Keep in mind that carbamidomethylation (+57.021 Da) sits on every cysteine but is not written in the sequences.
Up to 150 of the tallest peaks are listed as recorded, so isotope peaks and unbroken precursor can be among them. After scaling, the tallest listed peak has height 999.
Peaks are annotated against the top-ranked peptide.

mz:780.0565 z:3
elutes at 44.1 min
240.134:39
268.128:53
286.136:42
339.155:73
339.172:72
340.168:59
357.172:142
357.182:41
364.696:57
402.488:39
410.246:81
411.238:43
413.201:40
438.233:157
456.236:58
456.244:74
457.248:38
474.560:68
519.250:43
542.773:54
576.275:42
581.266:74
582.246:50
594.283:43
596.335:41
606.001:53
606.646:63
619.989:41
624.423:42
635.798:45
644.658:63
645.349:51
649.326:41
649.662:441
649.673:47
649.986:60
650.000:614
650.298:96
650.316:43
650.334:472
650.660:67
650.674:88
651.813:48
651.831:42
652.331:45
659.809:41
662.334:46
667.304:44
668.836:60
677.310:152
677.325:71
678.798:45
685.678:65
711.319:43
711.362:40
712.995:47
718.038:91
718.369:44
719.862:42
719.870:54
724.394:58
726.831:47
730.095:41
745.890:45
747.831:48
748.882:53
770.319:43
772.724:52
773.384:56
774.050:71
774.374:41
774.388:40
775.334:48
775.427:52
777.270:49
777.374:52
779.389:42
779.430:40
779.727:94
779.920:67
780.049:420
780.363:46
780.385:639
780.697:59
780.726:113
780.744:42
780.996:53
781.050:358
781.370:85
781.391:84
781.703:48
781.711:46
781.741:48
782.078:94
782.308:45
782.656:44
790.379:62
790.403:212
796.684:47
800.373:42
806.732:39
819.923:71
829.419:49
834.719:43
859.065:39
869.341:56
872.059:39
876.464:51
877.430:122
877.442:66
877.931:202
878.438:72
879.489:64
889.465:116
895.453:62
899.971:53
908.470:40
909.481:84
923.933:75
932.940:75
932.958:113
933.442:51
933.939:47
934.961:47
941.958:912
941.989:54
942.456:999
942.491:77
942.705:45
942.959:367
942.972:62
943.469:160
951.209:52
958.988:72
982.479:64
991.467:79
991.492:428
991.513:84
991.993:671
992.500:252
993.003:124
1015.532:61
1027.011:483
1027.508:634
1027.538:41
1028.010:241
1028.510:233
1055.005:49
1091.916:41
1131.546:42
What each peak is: 519.250 = y4 | 677.310 = y6 +GT | 339.155 = y6^2+ | 790.403 = y7 +L | 889.465 = y8 +V | 719.862 = y13^2+ | 819.923 = y15^2+ +SI | 877.430 = y16^2+ +D | 941.958 = y17^2+ +E | 991.492 = y18^2+ +V | 1027.011 = y19^2+ +A | 286.136 = b3 +EGV | 357.172 = b4 +A | 456.244 = b5 +V | 594.283 = y11-NH3^2+ | 711.362 = y13-NH3^2+ | 932.958 = y17-H2O^2+ | 982.479 = y18-H2O^2+ | 268.128 = b3-H2O | 339.172 = b4-H2O | 438.233 = b5-H2O | 659.809 = b13-H2O^2+ | 774.050 = precursor-H2O^3+ | 774.374 = precursor-NH3^3+ | 780.049 = precursor^3+ | 413.201 = int. PDSI | 457.248 = b5 M+1 | 774.388 = precursor-H2O^3+ M+1 | 780.385 = precursor^3+ M+1 | 780.726 = precursor^3+ M+2 | 877.931 = y16^2+ M+1 | 878.438 = y16^2+ M+2 | 942.456 = y17^2+ M+1 | 942.959 = y17^2+ M+2 | 943.469 = y17^2+ M+3 | 991.993 = y18^2+ M+1 | 992.500 = y18^2+ M+2 | 993.003 = y18^2+ M+3 | 1027.508 = y19^2+ M+1 | 1028.010 = y19^2+ M+2 | 1028.510 = y19^2+ M+3
Proposed peptides:
1) EGVAVEDSIHPDSIVLGTQDEK: high, 90%
PTMs: none; Theoretical neutral mass: 2337.1336 Da; Precursor error: +6.0 ppm; Share of listed intensity explained: 54%; Cleavages seen: 10 of 21; From protein: UDP-glucose 6-dehydrogenase (NEF87_004130, A0ABY6HWD6); Organism: Candidatus Lokiarchaeum; Order not fixed by the main ion series: E1-V3, S8-I9, H10-I14, G17-T18, Q19-K22

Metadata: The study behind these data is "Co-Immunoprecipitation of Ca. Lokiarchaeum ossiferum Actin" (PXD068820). The biological material was derived from Candidatus Lokiarchaeum ossiferum. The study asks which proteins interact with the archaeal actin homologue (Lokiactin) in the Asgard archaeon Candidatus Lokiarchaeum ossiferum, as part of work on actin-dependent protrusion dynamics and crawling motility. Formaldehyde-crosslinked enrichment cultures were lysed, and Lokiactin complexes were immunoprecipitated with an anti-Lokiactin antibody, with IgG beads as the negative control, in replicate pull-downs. Recorded for this sample: material: formaldehyde-crosslinked cell lysate; treatment: IgG beads (control); extract: immunoprecipitation, on-bead digest. The protease used was trypsin. Instrument used: timsTOF HT.